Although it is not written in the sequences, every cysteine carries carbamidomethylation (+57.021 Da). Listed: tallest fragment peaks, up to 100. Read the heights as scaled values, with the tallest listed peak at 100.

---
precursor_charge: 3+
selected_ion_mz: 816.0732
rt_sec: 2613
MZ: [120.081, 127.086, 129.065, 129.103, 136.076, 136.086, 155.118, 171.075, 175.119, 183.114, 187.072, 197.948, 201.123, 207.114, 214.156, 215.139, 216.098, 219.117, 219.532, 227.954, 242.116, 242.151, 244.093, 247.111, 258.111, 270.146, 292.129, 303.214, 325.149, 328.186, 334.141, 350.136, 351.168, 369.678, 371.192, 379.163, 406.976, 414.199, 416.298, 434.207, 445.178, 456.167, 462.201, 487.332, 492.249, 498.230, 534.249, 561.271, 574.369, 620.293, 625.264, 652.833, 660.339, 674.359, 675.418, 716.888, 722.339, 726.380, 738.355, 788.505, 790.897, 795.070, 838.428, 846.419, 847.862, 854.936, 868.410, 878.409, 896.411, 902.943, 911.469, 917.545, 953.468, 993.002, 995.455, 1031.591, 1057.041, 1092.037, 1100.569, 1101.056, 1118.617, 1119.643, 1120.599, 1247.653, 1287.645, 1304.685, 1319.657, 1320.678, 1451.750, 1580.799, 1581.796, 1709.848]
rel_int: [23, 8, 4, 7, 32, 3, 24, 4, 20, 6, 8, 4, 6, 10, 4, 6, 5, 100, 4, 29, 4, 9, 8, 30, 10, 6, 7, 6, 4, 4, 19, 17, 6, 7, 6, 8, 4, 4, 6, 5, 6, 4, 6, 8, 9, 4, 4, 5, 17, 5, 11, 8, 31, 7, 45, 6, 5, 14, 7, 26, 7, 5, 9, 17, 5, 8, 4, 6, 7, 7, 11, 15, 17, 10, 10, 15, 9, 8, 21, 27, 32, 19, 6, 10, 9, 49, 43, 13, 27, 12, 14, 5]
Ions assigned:
ion	m/z
y1	175.119
y2	303.214
y3	416.298
y4	487.332
y5	574.369
y6	675.418
y7	788.505
y8	917.545
y9	1031.591
y10	1118.617
y11	1247.653
y12	1304.685
y12++	652.833
y13	1451.750
y13++	726.380
y14	1580.799
y14++	790.897
y15++	854.936
y16++	911.469
y17++	993.002
y19++	1057.041
y20++	1100.569
b2	247.111
b3	334.141
b5	462.201
b6	625.264
b7	738.355
b9	995.455
y12-NH3	1287.645
y15-NH3++	846.419
y16-NH3++	902.943
y20-NH3++	1092.037
b2-CH4SO	183.114
b3-CH4SO	270.146
b6-CH4SO	561.271
a2	219.117
a5	434.207
int(GA)	129.065
int(GE)	187.072
int(LQ-CO)	214.156
int(IT)	215.139
int(SGA)	216.098
int(LQ)	242.151
int(NE)	244.093
int(QE)	258.111
int(GAY)	292.129
int(LQE)	371.192
int(SGAY)	379.163
F immonium	120.081
Y immonium	136.076
y14 isotope	1581.796
Candidate: M(ox)VSGAYLQEFGESNEITSAIKR [99%]
Mods: oxidation on M1; Elemental formula: C105H168N28O37S; Calculated monoisotopic mass: 2445.1846 Da; Mass error: +5.4 ppm; Backbone bonds with an ion: 19 of 21; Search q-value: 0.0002; Species: Heterocephalus glaber; Observed mass: 2445.198 Da; Order taken from the database: M1-V2, G4-A5

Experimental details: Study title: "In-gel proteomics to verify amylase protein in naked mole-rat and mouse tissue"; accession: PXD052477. Species listed for the study: Mus musculus and Heterocephalus glaber. The peptides result from digestion with trypsin. Mass spectrometer: Orbitrap Exploris 480. Fragmentation method: HCD.